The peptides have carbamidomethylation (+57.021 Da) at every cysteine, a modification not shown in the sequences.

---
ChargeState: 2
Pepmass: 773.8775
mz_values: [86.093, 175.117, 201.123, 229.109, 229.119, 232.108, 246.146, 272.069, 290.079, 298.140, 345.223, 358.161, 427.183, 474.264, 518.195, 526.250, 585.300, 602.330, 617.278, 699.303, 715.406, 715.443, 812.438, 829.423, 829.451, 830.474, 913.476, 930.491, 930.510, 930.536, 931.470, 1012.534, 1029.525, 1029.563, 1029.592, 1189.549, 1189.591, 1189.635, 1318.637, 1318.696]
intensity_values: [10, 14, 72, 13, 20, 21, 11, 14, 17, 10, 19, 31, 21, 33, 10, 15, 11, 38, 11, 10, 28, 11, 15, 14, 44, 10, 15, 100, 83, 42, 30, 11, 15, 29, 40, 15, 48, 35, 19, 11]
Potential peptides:
1. DLECVTNLQEVAR	very strong, 99%
Mods: only the fixed ones
Calculated monoisotopic mass: 1545.7457 Da
Mass error: -3.4 ppm
Explained intensity: 58%
Bonds covered: 10 of 12
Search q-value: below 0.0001
Neutral mass: 1545.740 Da
Stretches of unproven order: D1-L2, V11-A12
Marked peaks:
175.117 y(1)
201.123 a(2)
229.119 b(2)
272.069 internal-EC-H2O
290.079 internal-EC
345.223 y(3)
358.161 b(3)
474.264 y(4)
518.195 b(4)
585.300 y(5)-NH3
602.330 y(5)
715.406 y(6)
812.438 y(7)-NH3
829.451 y(7)
913.476 y(8)-NH3
930.491 y(8)
1012.534 y(9)-NH3
1029.563 y(9)
1189.591 y(10)
1318.637 y(11)

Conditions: This sample is of Homo sapiens origin. Protease used: trypsin. Which instrument? TripleTOF 5600.